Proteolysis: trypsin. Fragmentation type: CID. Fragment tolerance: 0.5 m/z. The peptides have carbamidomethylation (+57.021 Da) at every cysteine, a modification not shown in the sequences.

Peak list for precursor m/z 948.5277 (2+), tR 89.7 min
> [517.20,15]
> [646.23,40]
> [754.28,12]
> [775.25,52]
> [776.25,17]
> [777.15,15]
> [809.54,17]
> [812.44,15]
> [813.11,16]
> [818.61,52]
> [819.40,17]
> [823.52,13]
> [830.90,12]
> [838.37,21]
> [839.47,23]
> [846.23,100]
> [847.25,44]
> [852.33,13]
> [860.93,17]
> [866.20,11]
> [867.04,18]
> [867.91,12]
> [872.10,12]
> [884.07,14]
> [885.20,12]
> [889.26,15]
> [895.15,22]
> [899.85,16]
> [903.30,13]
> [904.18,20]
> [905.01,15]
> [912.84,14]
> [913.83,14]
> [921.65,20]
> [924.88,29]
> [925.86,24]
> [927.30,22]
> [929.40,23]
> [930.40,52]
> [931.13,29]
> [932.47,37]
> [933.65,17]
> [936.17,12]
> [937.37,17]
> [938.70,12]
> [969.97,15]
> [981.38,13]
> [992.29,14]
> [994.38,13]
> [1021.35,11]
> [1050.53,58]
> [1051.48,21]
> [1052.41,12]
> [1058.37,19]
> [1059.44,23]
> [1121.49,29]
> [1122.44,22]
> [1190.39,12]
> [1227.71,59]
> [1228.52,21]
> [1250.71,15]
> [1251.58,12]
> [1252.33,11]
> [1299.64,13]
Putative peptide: IADILAQLLVAEENVER (90%)
Elemental formula: C83H142N22O28 | Share of listed intensity explained: 36% | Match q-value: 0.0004
Peak annotations: 846.23 -> y7; 1050.53 -> b10; 775.25 -> y6; 847.25 -> y7 13C; 646.23 -> y5; 1121.49 -> b11; 1122.44 -> b11 13C; 927.30 -> y8-H2O; 1051.48 -> b10 13C; 838.37 -> b8; 1058.37 -> y9; 776.25 -> y6 13C; 517.20 -> y4; 1250.71 -> b12; 1299.64 -> y11; 1251.58 -> b12 13C